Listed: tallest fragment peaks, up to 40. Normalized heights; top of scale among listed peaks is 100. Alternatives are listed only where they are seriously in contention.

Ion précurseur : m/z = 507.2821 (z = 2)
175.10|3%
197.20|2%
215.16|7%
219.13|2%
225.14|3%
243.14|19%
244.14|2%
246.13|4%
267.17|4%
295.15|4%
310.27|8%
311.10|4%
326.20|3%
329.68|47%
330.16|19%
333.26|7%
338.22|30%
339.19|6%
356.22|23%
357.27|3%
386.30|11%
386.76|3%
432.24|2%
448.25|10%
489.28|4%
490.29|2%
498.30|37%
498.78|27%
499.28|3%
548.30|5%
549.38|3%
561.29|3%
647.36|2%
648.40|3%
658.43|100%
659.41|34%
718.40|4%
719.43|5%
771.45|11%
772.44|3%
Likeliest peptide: ELLPLDSAR, secure
Modified residues: none; Calculated mass: 1012.5553 Da; Mass error: -5.6 ppm; Explained intensity: 76%; Bonds covered: 7 of 8; Organism: Prymnesium parvum; Order taken from the database: E1-L2
Fragment ions: 658.43 = y6, 329.68 = y6++, 498.30 = prec-H2O++, 659.41 = y6 M+1, 338.22 = b3-H2O, 356.22 = b3, 243.14 = b2, 386.30 = y7++, 771.45 = y7, 448.25 = y4, 215.16 = a2, 333.26 = y3, 548.30 = b5-H2O, 246.13 = y2, 772.44 = y7 M+1, 175.10 = y1, 561.29 = y5, 357.27 = b3 M+1, 225.14 = b2-H2O

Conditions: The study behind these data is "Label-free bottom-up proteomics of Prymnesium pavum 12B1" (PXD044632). Derived from Prymnesium parvum. The enzyme used for digestion was trypsin. Instrument = Orbitrap Fusion; fragmentation = CID. Low-resolution MS/MS; allow 0.5 m/z on fragment masses.